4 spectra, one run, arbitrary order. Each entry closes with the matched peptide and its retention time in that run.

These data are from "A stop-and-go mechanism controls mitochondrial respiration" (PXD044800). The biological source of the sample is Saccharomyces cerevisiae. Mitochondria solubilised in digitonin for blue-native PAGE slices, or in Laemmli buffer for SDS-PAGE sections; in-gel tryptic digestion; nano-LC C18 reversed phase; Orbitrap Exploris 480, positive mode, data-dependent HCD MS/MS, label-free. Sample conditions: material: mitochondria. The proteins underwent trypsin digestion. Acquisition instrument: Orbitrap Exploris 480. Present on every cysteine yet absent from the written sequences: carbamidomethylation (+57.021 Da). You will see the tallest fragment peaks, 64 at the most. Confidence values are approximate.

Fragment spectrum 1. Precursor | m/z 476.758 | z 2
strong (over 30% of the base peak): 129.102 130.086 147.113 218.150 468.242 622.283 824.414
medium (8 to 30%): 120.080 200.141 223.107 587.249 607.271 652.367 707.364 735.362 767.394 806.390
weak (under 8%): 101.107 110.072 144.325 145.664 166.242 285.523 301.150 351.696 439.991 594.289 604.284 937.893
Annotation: 147.113 is y1 +K, 218.150 is y2 +A, 652.367 is y6, 767.394 is y7 +D, 824.414 is y8 +G, 301.150 is b3 +KGD, 622.283 is b6 +SSF, 735.362 is b7 +I, 129.102 is y1-H2O, 130.086 is y1-NH3, 200.141 is y2-H2O, 101.107 is a1, 594.289 is a6, 468.242 is p-NH3²⁺, 120.080 is imm. F
Putative peptide: KGDSSFIAK [very high]
Elution time: 35.7 minutes

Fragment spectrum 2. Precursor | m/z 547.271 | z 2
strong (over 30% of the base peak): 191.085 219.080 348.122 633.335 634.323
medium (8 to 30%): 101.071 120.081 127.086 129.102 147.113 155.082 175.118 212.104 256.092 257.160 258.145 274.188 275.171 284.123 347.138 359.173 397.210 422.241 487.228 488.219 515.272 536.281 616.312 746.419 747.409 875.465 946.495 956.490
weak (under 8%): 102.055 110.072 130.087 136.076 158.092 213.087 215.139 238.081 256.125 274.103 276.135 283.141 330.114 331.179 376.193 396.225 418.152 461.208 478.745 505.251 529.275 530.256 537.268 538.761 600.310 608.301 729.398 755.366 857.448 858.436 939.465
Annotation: 147.113 is y1 +K, 275.171 is y2 +Q, 422.241 is y3 +F, 536.281 is y4 +N, 633.335 is y5 +P, 746.419 is y6 +I, 875.465 is y7 +Q[Deamidated], 946.495 is y8 +A, 219.080 is b2 +M[Oxidation]A, 348.122 is b3 +Q[Deamidated], 461.208 is b4 +I, 129.102 is y1-H2O, 130.087 is y1-NH3, 257.160 is y2-H2O, 258.145 is y2-NH3, 616.312 is y5-NH3, 729.398 is y6-NH3, 858.436 is y7-NH3, 155.082 is b2-CH4SO, 284.123 is b3-CH4SO, 330.114 is b3-H2O, 397.210 is b4-CH4SO, 608.301 is b6-CH4SO, 191.085 is a2, 515.272 is p-CH4SO²⁺, 538.761 is p-NH3²⁺, 212.104 is int PN, 276.135 is int FQ, 359.173 is int PNF, 487.228 is int PNFQ, 101.071 is imm. Q, 120.081 is imm. F
Putative peptide: M[Oxidation]AQ[Deamidated]IPNFQK [very high]
Elution time: 74.0 minutes

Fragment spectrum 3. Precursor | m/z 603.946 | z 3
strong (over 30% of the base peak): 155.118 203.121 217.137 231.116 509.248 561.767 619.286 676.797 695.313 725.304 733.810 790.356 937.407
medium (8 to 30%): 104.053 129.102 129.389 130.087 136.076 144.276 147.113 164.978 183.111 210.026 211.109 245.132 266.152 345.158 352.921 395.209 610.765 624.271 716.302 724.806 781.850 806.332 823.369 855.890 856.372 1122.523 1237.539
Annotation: 395.209 is y3 +YGR, 509.248 is y4 +N, 624.271 is y5 +D, 695.313 is y6 +A, 823.369 is y7 +Q, 937.407 is y8 +N, 1122.523 is y10 +GK, 561.767 is y10²⁺, 1237.539 is y11 +N[Deamidated], 619.286 is y11²⁺, 676.797 is y12²⁺ +D, 733.810 is y13²⁺ +N, 790.356 is y14²⁺ +L, 855.890 is y15²⁺ +M, 231.116 is b2 +VM, 806.332 is y7-NH3, 610.765 is y11-NH3²⁺, 724.806 is y13-H2O²⁺, 725.304 is y13-NH3²⁺, 781.850 is y14-NH3²⁺, 856.372 is b8-NH3, 203.121 is a2, 217.137 is int ML-CO, 245.132 is int ML, 104.053 is imm. M, 136.076 is imm. Y
Putative peptide: VMLNDN[Deamidated]GKNQADNYGR [very high]
Elution time: 57.6 minutes

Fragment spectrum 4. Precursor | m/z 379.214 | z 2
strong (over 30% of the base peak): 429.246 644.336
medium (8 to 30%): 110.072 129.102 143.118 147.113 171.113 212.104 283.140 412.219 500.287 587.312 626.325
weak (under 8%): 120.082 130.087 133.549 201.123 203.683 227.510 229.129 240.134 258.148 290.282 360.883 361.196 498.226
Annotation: 147.113 is y1 +K, 429.246 is y4 +PNA, 500.287 is y5 +A, 587.312 is y6 +S, 644.336 is y7 +G, 171.113 is b2 +IG, 258.148 is b3 +S, 129.102 is y1-H2O, 130.087 is y1-NH3, 201.123 is y2-NH3, 412.219 is y4-NH3, 626.325 is y7-H2O, 240.134 is b3-H2O, 143.118 is a2, 212.104 is int PN, 283.140 is int APN
Putative peptide: IGSAPNAK [very high]
Elution time: 28.0 minutes